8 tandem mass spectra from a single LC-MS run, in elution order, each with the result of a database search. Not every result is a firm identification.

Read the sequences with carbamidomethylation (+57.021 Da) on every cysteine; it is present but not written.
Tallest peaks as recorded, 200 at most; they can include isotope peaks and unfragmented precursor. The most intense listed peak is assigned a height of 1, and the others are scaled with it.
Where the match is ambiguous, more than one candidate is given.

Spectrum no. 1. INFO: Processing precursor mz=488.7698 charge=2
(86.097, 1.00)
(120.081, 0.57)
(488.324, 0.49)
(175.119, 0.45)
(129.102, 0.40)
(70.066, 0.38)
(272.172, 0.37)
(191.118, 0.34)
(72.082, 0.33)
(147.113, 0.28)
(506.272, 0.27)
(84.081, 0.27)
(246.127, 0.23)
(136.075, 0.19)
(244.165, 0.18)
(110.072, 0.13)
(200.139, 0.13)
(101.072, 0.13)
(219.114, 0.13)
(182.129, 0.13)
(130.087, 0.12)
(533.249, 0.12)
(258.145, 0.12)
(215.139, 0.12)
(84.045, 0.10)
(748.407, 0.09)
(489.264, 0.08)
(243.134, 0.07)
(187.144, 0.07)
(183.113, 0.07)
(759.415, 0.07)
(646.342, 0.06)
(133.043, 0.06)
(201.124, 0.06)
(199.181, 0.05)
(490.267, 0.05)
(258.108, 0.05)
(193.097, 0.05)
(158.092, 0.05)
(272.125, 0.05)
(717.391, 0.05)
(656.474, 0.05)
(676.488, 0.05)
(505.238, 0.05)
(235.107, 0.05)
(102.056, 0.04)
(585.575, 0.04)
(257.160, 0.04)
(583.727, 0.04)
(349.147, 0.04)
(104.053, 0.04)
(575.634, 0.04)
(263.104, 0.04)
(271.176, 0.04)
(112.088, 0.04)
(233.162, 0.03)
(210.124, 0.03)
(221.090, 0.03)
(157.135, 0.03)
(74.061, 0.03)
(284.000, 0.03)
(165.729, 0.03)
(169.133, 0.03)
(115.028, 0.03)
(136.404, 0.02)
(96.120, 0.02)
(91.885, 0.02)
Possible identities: none found

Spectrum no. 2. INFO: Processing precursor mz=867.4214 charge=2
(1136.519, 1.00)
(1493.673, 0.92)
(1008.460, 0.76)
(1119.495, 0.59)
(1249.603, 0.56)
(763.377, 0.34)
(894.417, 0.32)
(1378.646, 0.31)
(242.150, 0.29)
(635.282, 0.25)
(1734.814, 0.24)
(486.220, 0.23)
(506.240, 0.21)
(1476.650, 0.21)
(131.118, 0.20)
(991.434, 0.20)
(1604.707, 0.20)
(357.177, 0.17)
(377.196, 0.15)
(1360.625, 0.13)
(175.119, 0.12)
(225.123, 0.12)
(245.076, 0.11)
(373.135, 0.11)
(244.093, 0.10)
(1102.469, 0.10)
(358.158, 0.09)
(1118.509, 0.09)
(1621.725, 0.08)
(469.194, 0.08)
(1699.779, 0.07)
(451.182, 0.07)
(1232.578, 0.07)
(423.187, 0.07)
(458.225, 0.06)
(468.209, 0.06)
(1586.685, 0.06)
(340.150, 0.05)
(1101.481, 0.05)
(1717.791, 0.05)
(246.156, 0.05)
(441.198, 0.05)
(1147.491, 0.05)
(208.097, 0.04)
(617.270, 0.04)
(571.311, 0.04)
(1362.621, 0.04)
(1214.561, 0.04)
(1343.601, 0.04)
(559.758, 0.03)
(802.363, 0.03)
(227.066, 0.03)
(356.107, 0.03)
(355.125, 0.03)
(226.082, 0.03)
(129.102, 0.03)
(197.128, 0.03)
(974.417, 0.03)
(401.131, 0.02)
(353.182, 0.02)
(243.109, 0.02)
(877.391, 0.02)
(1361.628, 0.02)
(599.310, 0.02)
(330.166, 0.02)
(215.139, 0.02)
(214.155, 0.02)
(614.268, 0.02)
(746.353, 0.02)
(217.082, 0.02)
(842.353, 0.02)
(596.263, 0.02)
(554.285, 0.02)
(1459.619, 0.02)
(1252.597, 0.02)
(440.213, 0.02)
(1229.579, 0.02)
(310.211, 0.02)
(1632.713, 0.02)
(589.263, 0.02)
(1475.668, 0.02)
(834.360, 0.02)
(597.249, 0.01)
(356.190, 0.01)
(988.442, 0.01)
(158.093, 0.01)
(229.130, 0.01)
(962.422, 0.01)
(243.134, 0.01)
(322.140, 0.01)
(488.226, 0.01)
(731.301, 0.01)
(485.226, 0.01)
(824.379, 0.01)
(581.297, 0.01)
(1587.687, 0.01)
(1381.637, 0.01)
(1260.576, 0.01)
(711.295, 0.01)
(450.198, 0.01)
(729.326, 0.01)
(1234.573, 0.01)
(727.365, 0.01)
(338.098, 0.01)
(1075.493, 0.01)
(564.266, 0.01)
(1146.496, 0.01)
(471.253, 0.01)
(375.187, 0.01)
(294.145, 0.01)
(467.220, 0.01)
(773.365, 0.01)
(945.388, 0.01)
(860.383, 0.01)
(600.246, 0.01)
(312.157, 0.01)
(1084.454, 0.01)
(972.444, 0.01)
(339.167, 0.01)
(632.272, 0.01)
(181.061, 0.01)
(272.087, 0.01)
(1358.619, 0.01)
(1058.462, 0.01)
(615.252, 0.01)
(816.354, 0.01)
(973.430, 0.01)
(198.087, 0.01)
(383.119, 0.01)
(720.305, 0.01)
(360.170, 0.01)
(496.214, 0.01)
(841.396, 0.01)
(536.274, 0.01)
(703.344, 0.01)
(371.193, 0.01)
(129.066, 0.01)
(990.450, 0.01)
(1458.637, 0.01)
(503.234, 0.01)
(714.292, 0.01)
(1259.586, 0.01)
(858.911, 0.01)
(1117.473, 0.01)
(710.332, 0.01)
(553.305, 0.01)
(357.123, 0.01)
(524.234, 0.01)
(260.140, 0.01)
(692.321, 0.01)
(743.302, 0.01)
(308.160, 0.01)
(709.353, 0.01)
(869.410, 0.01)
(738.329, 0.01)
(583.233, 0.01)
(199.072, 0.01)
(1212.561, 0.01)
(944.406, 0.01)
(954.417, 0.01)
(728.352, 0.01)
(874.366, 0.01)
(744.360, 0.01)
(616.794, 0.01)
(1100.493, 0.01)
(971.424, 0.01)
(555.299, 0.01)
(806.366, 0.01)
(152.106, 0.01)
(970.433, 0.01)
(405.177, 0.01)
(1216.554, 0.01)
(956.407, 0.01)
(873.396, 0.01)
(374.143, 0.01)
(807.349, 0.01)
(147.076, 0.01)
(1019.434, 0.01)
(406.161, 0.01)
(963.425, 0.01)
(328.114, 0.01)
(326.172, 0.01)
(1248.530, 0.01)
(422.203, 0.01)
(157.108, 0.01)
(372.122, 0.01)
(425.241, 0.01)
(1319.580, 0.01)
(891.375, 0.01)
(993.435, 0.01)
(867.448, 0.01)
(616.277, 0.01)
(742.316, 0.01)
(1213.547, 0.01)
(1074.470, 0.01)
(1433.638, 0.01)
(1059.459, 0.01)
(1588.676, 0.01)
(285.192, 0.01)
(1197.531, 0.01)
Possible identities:
  QIDEVDMELQRMAR	weak, 50%
  EIGSALTRM[Oxidation]CMRHR	very weak, 15%
  IQDEVDMELQRMAR	very weak, 5%
Peak annotations (best match): 157.108 [y1-H2O]; 158.093 [y1-NH3]; 175.119 [y1]; 214.155 [a2]; 225.123 [b2-NH3]; 229.130 [y2-NH3]; 242.150 [b2]; 246.156 [y2]; 339.167 [b3-H2O]; 340.150 [b3-NH3]; 357.177 [b3]; 360.170 [y3-NH3]; 377.196 [y3]; 458.225 [a4]; 468.209 [b4-H2O]; 469.194 [b4-NH3]; 486.220 [b4]; 738.329 [y12-NH3++]; 858.911 [precursor-NH3++]; 1360.625 [y11-NH3]; 1361.628 [y11-NH3 isotope]; 1475.668 [y12-NH3]

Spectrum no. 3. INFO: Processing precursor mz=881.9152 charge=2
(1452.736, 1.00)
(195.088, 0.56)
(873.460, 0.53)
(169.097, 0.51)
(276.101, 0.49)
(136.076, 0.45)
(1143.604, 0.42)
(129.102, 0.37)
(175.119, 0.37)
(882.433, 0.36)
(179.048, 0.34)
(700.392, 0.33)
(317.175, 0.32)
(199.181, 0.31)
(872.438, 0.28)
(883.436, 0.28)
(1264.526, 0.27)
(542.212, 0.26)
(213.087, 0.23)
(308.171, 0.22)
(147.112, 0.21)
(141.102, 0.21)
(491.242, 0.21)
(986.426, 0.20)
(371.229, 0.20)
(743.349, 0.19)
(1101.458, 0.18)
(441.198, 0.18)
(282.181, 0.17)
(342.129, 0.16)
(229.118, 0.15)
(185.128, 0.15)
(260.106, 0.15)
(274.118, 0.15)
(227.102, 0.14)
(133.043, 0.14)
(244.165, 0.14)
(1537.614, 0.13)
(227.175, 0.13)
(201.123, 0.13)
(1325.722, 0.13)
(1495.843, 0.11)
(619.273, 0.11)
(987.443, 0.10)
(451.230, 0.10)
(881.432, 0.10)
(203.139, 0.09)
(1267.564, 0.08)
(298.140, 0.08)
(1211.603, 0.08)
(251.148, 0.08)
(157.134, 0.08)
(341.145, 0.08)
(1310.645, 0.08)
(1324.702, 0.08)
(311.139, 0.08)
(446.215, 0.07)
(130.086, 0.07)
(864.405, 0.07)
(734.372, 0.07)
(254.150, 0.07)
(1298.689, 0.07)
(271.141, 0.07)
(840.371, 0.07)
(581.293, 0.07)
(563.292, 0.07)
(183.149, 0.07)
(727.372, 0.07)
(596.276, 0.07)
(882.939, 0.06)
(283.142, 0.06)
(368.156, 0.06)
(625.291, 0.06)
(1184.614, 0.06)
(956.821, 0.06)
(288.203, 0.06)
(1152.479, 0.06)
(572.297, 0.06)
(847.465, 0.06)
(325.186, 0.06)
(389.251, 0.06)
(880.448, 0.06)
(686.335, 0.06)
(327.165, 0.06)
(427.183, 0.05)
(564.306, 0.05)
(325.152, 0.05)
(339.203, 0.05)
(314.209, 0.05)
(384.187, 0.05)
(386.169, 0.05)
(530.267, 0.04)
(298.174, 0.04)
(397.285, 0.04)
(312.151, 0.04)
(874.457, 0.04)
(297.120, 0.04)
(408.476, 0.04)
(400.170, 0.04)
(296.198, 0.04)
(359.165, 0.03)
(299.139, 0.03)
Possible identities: no peptide assigned

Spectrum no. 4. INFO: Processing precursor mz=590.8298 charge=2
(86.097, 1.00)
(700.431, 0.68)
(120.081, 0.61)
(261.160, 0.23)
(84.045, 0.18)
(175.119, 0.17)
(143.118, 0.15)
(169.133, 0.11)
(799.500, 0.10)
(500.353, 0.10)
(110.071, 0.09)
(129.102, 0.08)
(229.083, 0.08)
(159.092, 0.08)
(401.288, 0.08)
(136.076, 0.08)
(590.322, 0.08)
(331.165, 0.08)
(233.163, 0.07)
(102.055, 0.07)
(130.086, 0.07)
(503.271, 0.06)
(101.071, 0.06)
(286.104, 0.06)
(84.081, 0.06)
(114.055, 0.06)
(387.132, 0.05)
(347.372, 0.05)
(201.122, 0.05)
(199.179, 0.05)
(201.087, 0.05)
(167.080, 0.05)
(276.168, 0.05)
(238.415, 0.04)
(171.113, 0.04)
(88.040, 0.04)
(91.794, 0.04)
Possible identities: no confident match

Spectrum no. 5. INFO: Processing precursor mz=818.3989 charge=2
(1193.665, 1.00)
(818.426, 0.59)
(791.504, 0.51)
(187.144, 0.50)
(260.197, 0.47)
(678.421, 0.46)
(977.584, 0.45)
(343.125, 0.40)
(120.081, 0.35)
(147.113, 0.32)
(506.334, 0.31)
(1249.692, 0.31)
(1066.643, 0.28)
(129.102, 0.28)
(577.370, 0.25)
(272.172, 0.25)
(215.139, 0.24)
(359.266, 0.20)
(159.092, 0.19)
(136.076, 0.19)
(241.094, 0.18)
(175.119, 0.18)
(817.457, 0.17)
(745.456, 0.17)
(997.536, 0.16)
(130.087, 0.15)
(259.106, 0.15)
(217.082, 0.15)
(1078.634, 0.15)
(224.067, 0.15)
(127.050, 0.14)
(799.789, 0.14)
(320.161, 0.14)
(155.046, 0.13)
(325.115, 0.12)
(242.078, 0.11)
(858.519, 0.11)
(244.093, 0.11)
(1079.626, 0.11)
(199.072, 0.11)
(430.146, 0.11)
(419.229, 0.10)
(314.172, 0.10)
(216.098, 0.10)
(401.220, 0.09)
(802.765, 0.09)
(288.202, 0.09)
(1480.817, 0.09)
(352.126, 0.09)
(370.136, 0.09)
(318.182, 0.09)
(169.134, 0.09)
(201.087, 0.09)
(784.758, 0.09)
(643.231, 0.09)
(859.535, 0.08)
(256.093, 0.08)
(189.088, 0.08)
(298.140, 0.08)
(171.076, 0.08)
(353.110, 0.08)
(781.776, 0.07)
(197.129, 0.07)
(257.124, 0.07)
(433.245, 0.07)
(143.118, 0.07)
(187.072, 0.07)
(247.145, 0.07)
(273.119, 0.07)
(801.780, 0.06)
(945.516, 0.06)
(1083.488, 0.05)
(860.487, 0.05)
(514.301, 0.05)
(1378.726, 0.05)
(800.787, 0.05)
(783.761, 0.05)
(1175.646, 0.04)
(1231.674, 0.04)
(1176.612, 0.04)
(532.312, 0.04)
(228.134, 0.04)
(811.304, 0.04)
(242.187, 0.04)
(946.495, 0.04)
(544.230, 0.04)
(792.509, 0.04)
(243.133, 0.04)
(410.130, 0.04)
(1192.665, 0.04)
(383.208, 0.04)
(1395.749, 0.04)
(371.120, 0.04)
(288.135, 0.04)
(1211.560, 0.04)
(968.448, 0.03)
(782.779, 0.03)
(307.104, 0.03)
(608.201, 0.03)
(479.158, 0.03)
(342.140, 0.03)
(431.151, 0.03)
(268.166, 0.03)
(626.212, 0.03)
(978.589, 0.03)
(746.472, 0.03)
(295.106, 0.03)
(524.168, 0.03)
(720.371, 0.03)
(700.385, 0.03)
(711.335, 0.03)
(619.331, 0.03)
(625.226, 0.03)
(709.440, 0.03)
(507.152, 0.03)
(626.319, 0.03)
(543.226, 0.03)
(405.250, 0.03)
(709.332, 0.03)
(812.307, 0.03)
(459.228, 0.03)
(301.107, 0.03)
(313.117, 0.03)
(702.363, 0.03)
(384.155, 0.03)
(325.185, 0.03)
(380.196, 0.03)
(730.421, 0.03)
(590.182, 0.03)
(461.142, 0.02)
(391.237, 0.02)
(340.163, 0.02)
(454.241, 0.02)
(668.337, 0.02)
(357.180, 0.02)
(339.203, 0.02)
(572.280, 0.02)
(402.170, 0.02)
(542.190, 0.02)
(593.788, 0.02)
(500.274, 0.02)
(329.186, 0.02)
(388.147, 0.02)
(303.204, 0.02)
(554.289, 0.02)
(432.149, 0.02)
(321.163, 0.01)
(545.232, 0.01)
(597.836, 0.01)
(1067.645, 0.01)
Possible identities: unknown
Several fragments fit a peptide of similar m/z: GNSEGNTWLTAFVLK, 2+, precursor 818.92. Ions: 147.113 [y1]; 259.106 [b3]; 260.197 [y2]; 359.266 [y3]; 388.147 [b4]; 506.334 [y4]; 577.370 [y5]; 678.421 [y6]; 791.504 [y7]; 977.584 [y8]; 1078.634 [y9]; 1192.665 [y10]; 1249.692 [y11]

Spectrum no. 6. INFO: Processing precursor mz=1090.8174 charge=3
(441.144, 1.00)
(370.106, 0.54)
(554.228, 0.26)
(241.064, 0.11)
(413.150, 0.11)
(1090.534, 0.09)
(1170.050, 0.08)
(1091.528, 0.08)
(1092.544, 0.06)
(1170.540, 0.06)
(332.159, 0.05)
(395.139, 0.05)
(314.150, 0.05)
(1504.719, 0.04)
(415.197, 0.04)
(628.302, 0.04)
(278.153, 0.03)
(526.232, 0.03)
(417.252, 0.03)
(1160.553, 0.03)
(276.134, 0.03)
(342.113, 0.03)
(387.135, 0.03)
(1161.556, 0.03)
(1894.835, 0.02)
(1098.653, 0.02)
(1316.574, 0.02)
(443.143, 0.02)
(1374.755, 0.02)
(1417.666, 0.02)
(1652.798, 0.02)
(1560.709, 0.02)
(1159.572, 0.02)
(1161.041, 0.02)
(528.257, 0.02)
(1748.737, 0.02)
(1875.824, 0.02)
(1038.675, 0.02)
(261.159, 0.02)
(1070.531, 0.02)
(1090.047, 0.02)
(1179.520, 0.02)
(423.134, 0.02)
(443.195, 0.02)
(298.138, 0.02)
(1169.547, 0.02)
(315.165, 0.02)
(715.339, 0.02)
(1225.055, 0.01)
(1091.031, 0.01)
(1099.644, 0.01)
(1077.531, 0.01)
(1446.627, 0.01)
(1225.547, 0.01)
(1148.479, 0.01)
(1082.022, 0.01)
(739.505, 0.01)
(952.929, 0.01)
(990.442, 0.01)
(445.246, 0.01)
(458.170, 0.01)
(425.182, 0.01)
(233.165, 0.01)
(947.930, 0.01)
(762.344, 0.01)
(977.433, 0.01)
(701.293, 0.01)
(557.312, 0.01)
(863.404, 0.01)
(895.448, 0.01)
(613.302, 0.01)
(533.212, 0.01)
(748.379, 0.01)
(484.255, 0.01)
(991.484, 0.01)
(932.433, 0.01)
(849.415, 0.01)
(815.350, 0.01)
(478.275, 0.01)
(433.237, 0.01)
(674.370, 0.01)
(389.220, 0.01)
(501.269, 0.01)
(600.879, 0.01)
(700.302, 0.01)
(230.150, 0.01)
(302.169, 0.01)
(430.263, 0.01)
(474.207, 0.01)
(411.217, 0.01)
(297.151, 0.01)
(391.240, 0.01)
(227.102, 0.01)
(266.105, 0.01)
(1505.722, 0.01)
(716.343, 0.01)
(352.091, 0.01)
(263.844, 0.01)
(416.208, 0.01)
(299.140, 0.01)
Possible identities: no reliable match

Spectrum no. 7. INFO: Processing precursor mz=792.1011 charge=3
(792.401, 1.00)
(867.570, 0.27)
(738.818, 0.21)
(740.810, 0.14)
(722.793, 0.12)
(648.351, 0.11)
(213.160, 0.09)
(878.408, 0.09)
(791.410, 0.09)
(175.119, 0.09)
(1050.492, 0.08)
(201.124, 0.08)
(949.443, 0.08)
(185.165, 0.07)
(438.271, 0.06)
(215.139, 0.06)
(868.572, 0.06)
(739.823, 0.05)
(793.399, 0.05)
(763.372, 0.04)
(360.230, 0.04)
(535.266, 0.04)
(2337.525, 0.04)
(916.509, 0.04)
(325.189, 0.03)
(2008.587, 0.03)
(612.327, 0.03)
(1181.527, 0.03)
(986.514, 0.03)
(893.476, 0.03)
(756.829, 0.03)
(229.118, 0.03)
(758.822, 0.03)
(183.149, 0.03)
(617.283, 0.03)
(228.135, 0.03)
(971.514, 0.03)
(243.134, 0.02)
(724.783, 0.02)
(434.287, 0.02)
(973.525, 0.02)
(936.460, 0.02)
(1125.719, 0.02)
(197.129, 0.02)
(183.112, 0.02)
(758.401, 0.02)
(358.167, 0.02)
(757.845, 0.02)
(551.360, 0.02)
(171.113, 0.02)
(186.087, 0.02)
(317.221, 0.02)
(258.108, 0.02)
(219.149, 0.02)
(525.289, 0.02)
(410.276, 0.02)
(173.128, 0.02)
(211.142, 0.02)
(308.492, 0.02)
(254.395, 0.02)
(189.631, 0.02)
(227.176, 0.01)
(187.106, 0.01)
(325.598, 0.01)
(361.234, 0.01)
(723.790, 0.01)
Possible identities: not identified

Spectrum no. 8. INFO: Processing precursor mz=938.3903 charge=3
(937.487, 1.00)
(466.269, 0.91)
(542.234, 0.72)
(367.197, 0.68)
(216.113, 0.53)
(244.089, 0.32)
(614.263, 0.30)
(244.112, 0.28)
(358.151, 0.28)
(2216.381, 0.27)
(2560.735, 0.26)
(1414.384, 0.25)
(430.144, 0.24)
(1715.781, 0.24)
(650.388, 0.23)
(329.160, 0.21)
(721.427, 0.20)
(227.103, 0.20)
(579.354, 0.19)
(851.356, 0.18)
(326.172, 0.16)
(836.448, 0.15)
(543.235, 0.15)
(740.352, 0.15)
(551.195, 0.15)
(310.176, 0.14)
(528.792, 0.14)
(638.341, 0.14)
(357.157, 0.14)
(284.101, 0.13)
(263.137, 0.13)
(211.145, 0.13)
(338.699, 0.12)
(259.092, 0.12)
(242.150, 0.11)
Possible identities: none found

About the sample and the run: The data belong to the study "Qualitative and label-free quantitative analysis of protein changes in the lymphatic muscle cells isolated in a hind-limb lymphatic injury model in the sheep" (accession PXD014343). The sample is from Ovis aries. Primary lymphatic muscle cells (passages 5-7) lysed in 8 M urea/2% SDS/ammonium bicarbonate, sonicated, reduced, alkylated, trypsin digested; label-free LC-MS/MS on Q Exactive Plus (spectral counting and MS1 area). Recorded for this sample: material: primary lymphatic muscle cells (cultured); medium: DMEM high glucose with 10% fetal bovine serum; pooling: cells pooled from three sheep by leg of origin. Peptides were generated by digestion with trypsin.